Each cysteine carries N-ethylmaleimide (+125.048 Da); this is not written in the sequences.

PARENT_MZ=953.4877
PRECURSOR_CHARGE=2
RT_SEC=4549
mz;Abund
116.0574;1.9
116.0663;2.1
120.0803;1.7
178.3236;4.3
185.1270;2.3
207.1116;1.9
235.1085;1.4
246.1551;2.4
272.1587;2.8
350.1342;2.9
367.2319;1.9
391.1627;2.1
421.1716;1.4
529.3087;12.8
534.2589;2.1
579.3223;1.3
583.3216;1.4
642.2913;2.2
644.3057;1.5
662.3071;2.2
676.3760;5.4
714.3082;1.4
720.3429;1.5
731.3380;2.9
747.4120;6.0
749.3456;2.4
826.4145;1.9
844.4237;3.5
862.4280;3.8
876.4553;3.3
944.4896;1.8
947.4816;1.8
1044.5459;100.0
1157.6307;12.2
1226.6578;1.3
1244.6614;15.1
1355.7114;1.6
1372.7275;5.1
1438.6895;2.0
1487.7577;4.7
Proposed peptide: LASFDQSLPAEAFPSVAR [99%]
Calculated mass: 1904.9632 Da; Share of listed intensity explained: 90%; Backbone bonds with an ion: 13 of 17; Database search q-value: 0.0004; Neutral mass: 1904.961 Da
Identified fragments: 120.0803 Imm-F; 185.1270 b2; 207.1116 int(SF-CO); 235.1085 int(SF); 246.1551 y2; 272.1587 b3; 350.1342 int(SFD); 391.1627 int(FDQ); 421.1716 int(ASFD); 529.3087 y5; 534.2589 b5; 579.3223 y11++; 644.3057 b6-H2O; 662.3071 b6; 676.3760 y6; 731.3380 b7-H2O; 747.4120 y7; 749.3456 b7; 844.4237 b8-H2O; 862.4280 b8; 876.4553 y8; 944.4896 precursor-H2O++; 947.4816 y9; 1044.5459 y10; 1157.6307 y11; 1226.6578 y12-H2O; 1244.6614 y12; 1372.7275 y13; 1487.7577 y14

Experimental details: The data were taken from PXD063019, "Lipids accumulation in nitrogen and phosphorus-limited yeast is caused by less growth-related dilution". The study's record names Yarrowia lipolytica and Rhodotorula toruloides. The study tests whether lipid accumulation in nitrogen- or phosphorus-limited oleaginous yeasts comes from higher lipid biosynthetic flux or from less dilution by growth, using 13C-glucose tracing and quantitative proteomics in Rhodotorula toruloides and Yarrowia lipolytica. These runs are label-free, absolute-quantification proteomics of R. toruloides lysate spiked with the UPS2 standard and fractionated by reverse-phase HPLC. Digestion enzyme: trypsin. For these spectra the fragmentation method was HCD.